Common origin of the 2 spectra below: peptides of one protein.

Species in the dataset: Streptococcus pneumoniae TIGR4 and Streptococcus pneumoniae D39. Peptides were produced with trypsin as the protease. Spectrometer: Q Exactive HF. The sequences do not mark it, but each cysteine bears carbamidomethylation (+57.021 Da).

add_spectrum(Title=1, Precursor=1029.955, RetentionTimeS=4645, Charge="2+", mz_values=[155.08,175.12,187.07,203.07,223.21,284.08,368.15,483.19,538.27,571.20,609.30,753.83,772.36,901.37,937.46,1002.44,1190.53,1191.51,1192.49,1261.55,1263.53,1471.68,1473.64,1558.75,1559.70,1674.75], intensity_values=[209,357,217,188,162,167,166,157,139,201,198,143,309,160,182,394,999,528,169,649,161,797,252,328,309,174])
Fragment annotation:
175.12  y1+
538.27  y4+
609.30  y5+
772.36  y6+
1002.44  y8+
1190.53  y10+
1261.55  y11+
1471.68  y13+
1558.75  y14+
368.15  b4-H2O+
483.19  b5-H2O+
571.20  b6-NH3+
187.07  internal GE
203.07  internal DS
Sequence: QAGEDSPLAGMTEYAFTDR
Probability correct: 99%

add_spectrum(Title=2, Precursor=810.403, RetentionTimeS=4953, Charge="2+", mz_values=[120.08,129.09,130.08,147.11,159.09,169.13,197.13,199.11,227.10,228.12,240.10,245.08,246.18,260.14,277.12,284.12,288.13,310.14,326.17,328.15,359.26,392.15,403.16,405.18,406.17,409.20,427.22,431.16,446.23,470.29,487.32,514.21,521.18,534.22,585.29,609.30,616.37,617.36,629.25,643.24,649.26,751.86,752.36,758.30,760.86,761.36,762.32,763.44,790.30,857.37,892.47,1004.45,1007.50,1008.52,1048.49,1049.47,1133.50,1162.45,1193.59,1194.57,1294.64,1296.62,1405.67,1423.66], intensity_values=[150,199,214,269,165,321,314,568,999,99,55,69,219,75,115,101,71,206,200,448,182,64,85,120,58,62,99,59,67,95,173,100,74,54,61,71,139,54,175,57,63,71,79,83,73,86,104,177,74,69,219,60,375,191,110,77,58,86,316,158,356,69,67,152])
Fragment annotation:
147.11  y1+
246.18  y2+
359.26  y3+
487.32  y4+
616.37  y5+
763.44  y6+
892.47  y7+
1007.50  y8+
1193.59  y9+
1294.64  y10+
1423.66  y11+
760.86  y12++
197.13  b2+
326.17  b3+
427.22  b4+
857.37  b7+
1004.45  b8+
1133.50  b9+
470.29  y4-NH3+
1405.67  y11-H2O+
751.86  y12-H2O++
752.36  y12-NH3++
409.20  b4-H2O+
199.11  internal PE-CO
227.10  internal PE
245.08  internal DE
277.12  internal EF
288.13  internal TW
310.14  internal PET-H2O
328.15  internal PET
392.15  internal DEF
403.16  internal TWD
405.18  internal FEQ
431.16  internal WDE
521.18  internal DEFE
534.22  internal EFEQ
629.25  internal PETWD
758.30  internal PETWDE
120.08  imm(F)
159.09  imm(W)
761.36  y12++ iso1
Sequence: VPETWDEFEQLVK
Probability correct: 99%

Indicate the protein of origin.
Sugar ABC transporter, sugar-binding protein (rafE, A0A0H2ZPT8, Streptococcus pneumoniae).

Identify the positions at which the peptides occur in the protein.
VPETWDEFEQLVK (160-172), QAGEDSPLAGMTEYAFTDR (354-372).

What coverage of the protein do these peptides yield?
Sequence coverage is 8% (32 of 419 residues).